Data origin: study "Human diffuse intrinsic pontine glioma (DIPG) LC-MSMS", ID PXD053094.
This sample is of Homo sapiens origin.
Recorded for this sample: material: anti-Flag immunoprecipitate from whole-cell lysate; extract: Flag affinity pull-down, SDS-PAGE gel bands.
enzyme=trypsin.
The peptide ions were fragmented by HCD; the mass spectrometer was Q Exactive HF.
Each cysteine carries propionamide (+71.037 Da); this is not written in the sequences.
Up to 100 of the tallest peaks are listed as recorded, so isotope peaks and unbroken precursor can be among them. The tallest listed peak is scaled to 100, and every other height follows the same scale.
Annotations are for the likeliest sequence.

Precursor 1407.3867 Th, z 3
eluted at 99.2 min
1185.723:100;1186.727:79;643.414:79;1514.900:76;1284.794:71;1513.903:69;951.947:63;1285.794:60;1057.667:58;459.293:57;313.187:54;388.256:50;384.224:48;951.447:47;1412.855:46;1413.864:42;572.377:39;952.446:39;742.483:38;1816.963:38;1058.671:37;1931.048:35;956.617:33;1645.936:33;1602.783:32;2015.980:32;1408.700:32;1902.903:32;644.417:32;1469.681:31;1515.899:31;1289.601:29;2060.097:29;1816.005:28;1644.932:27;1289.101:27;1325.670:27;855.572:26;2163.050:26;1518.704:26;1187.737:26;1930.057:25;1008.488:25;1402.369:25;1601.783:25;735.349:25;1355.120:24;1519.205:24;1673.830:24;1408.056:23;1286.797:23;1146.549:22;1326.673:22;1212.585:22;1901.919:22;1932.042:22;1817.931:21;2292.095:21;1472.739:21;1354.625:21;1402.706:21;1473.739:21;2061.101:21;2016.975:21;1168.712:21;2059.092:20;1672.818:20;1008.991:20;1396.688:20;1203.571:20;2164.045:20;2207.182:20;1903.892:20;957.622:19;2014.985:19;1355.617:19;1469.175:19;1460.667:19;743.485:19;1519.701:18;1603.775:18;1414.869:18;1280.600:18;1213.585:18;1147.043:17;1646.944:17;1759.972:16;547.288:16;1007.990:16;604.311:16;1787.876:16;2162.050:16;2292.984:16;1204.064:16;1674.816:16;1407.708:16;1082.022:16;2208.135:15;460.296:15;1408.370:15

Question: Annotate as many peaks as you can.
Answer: 388.256 y4+ | 459.293 y5+ | 572.377 y6+ | 643.414 y7+ | 742.483 y8+ | 855.572 y9+ | 956.617 y10+ | 1057.667 y11+ | 1185.723 y12+ | 1284.794 y13+ | 1412.855 y14+ | 1513.903 y15+ | 1644.932 y16+ | 1816.005 y18+ | 1930.057 y19+ | 2059.092 y20+ | 313.187 b3+ | 384.224 b4+ | 547.288 b5+ | 604.311 b6+ | 735.349 b7+ | 1212.585 b11+ | 1325.670 b12+ | 1472.739 b13+ | 1601.783 b14+ | 1672.818 b15+ | 951.447 b17++ | 2014.985 b18+ | 1007.990 b18++ | 2162.050 b19+ | 1168.712 y12-NH3+ | 460.296 y5+ 13C | 644.417 y7+ 13C | 743.485 y8+ 13C | 951.947 b17++ 13C | 952.446 b17++ 13C2 | 957.622 y10+ 13C | 1008.488 b18++ 13C | 1008.991 b18++ 13C2 | 1058.671 y11+ 13C | 1186.727 y12+ 13C | 1187.737 y12+ 13C2 | 1213.585 b11+ 13C | 1285.794 y13+ 13C | 1286.797 y13+ 13C2 | 1326.673 b12+ 13C | 1413.864 y14+ 13C | 1414.869 y14+ 13C2 | 1473.739 b13+ 13C | 1514.900 y15+ 13C | 1515.899 y15+ 13C2 | 1602.783 b14+ 13C | 1603.775 b14+ 13C2 | 1645.936 y16+ 13C | 1646.944 y16+ 13C2 | 1673.830 b15+ 13C | 1931.048 y19+ 13C | 1932.042 y19+ 13C2 | 2015.980 b18+ 13C | 2016.975 b18+ 13C2 | 2060.097 y20+ 13C | 2061.101 y20+ 13C2 | 2163.050 b19+ 13C | 2164.045 b19+ 13C2

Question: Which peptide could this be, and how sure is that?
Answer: AIQAYGMKPHDIFEANDLFENGNMTQVQTTLVALAGLAK
Probability correct: 99%
Other candidates: nothing close

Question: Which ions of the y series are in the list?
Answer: y4, y5, y6, y7, y8, y9, y10, y11, y12, y13, y14, y15, y16, y18, y19 and y20.

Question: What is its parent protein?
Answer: Calponin-3 (CNN3, Q15417), residues 92 to 130.

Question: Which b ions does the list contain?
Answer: b3, b4, b5, b6, b7, b11, b12, b13, b14, b15, b17, b18 and b19.